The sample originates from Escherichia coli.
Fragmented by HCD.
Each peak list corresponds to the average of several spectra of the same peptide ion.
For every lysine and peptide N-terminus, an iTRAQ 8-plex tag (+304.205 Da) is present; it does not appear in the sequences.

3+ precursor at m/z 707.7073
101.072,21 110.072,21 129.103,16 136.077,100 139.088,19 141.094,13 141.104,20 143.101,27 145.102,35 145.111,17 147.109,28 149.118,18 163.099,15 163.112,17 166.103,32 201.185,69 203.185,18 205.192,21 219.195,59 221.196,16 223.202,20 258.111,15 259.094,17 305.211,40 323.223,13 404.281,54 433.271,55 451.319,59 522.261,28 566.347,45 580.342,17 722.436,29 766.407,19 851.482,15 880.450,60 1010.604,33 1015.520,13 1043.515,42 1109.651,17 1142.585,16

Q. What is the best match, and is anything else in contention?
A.
#1 QFGENYVQEGVDK, confident, 99%

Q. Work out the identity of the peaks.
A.
  101.072 imm. Q
  136.077 imm. Y
  305.211 intact tag
  433.271 b1+
  451.319 y1+
  566.347 y2+
  580.342 b2+
  722.436 y4+
  766.407 b4+
  851.482 y5+
  880.450 b5+
  1015.520 a6+
  1043.515 b6+
  1142.585 b7+